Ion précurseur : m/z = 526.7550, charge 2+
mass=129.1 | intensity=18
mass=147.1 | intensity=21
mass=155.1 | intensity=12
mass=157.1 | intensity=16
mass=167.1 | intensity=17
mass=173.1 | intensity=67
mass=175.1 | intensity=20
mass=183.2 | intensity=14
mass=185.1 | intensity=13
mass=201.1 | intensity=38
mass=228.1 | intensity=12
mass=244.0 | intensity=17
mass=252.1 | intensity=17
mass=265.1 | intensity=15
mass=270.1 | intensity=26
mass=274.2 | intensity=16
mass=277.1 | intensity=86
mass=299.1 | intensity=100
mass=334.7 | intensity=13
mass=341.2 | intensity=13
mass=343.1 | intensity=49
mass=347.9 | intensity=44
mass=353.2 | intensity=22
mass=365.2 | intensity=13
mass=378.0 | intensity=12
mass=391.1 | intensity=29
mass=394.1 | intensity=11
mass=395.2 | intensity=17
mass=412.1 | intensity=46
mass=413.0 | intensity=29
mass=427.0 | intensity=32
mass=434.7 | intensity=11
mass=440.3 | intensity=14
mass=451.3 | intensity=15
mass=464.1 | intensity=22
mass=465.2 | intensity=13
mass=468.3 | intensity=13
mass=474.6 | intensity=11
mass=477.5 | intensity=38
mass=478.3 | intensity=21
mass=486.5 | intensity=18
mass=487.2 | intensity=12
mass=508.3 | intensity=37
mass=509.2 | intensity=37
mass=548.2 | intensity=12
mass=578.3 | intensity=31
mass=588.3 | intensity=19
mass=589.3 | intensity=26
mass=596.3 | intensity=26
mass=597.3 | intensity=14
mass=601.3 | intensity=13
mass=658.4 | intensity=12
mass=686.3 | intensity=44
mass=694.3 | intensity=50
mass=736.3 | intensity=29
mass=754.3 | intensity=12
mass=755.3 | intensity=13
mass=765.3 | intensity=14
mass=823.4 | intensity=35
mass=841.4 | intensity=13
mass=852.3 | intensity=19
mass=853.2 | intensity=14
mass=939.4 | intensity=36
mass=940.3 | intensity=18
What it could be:
* ISSAPSS[Phospho]PVK | probable
* ISSAPS[Phospho]SPVK | unlikely
The fragments leave the site open.
Molecular formula: C42H74N11O18P; Monoisotopic mass: 1051.4951 Da; Error: +0.3 ppm; Protein match: Transcription factor E2F8 (E2f8, Q58FA4); Location: 410-419; Neutral mass: 1051.495 Da
Peak labels for the first candidate:
mass=129.1 | intensity=18 | assignment=y(1)-H2O
mass=147.1 | intensity=21 | assignment=y(1)
mass=155.1 | intensity=12 | assignment=?
mass=157.1 | intensity=16 | assignment=?
mass=167.1 | intensity=17 | assignment=?
mass=173.1 | intensity=67 | assignment=a(2)
mass=175.1 | intensity=20 | assignment=?
mass=183.2 | intensity=14 | assignment=b(2)-H2O
mass=185.1 | intensity=13 | assignment=?
mass=201.1 | intensity=38 | assignment=b(2)
mass=228.1 | intensity=12 | assignment=y(2)-H2O
mass=244.0 | intensity=17 | assignment=?
mass=252.1 | intensity=17 | assignment=?
mass=265.1 | intensity=15 | assignment=?
mass=270.1 | intensity=26 | assignment=b(3)-H2O
mass=274.2 | intensity=16 | assignment=?
mass=277.1 | intensity=86 | assignment=?
mass=299.1 | intensity=100 | assignment=?
mass=334.7 | intensity=13 | assignment=?
mass=341.2 | intensity=13 | assignment=b(4)-H2O
mass=343.1 | intensity=49 | assignment=y(3)
mass=347.9 | intensity=44 | assignment=y(6)^2+
mass=353.2 | intensity=22 | assignment=?
mass=365.2 | intensity=13 | assignment=?
mass=378.0 | intensity=12 | assignment=?
mass=391.1 | intensity=29 | assignment=?
mass=394.1 | intensity=11 | assignment=?
mass=395.2 | intensity=17 | assignment=?
mass=412.1 | intensity=46 | assignment=y(4)-H3PO4
mass=413.0 | intensity=29 | assignment=?
mass=427.0 | intensity=32 | assignment=y(8)^2+
mass=434.7 | intensity=11 | assignment=?
mass=440.3 | intensity=14 | assignment=?
mass=451.3 | intensity=15 | assignment=?
mass=464.1 | intensity=22 | assignment=?
mass=465.2 | intensity=13 | assignment=?
mass=468.3 | intensity=13 | assignment=?
mass=474.6 | intensity=11 | assignment=?
mass=477.5 | intensity=38 | assignment=parent-H3PO4^2+
mass=478.3 | intensity=21 | assignment=?
mass=486.5 | intensity=18 | assignment=?
mass=487.2 | intensity=12 | assignment=?
mass=508.3 | intensity=37 | assignment=?
mass=509.2 | intensity=37 | assignment=?
mass=548.2 | intensity=12 | assignment=?
mass=578.3 | intensity=31 | assignment=?
mass=588.3 | intensity=19 | assignment=?
mass=589.3 | intensity=26 | assignment=?
mass=596.3 | intensity=26 | assignment=y(6)-H3PO4
mass=597.3 | intensity=14 | assignment=?
mass=601.3 | intensity=13 | assignment=?
mass=658.4 | intensity=12 | assignment=?
mass=686.3 | intensity=44 | assignment=?
mass=694.3 | intensity=50 | assignment=y(6)
mass=736.3 | intensity=29 | assignment=?
mass=754.3 | intensity=12 | assignment=y(8)-H3PO4
mass=755.3 | intensity=13 | assignment=?
mass=765.3 | intensity=14 | assignment=y(7)
mass=823.4 | intensity=35 | assignment=?
mass=841.4 | intensity=13 | assignment=y(9)-H3PO4
mass=852.3 | intensity=19 | assignment=y(8)
mass=853.2 | intensity=14 | assignment=?
mass=939.4 | intensity=36 | assignment=y(9)
mass=940.3 | intensity=18 | assignment=y(9) isotope

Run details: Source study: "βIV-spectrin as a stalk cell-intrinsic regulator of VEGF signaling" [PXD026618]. Origin (species): Mus musculus. Experimental condition: material: endothelial cells; extract: phosphopeptide enrichment, Fe-NTA. MS used: Orbitrap Fusion Lumos. Fragment tolerance: 0.5 m/z.